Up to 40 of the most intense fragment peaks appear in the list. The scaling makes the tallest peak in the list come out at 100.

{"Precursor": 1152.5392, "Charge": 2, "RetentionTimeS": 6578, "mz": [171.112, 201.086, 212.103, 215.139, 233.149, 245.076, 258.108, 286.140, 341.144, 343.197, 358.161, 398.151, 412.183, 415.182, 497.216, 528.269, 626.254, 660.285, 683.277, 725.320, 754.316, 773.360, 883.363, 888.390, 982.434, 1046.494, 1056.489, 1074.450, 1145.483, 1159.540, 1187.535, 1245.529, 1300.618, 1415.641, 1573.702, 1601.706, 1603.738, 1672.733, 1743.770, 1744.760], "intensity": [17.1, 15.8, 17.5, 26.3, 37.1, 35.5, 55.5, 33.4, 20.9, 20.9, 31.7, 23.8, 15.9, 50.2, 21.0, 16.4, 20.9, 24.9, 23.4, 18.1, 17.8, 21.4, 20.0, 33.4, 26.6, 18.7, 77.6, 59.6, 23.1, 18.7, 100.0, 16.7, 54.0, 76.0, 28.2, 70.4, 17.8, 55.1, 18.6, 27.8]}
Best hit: GIDEIYVEHMLDGEAAAEGATL
Estimated probability: 0.99
Formula: C99H154N24O37S
Calculated mass: 2303.0627 Da
Mass error: +0.5 ppm
From protein: Cytosol aminopeptidase domain-containing protein (g.27273, A0A1B6GLC1)
Cleavage: one end was not made by the enzyme
Peak identities: 1187.535 -> b10 | 1056.489 -> b9 | 1415.641 -> b12 | 1601.706 -> b14 | 258.108 -> int(GEA) | 1672.733 -> b15 | 1300.618 -> b11 | 415.182 -> b4 | 233.149 -> y2 | 245.076 -> int(DE) | 286.140 -> b3 | 358.161 -> int(IDE) | 1744.760 -> b16 iso1 | 215.139 -> y2-H2O | 497.216 -> int(VEHM) | 343.197 -> y4-H2O | 1159.540 -> a10 | 1743.770 -> b16 | 171.112 -> b2 | 528.269 -> b5 | 201.086 -> int(EA)

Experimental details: The sample: organism: Cuerna striata; material: spermatostyles (pooled from several males); extract: SDS-PAGE gel slice, in-gel tryptic digest; fraction: gel slice 4. Peptides were produced with trypsin as the protease. Instrument of acquisition: Orbitrap Fusion Lumos.